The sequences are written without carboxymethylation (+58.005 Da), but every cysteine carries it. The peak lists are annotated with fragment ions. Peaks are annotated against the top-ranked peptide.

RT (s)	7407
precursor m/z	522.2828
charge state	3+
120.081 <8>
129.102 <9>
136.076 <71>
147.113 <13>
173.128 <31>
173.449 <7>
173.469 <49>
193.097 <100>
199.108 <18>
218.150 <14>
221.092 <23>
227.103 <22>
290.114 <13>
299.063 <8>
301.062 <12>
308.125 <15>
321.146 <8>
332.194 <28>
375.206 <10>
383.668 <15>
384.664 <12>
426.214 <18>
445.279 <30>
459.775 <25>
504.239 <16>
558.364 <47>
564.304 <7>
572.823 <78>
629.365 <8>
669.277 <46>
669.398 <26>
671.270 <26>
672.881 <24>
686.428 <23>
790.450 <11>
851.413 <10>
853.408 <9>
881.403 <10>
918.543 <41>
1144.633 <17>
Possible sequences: not identified

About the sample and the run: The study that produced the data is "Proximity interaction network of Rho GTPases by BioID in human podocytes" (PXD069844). The material is from Homo sapiens. The sample: material: immortalized podocytes, streptavidin pulldown; treatment: BioID bait Rac1; genotype: nucleotide-free mutant. Cleavage enzyme: trypsin. Note that the instrument was Orbitrap Fusion.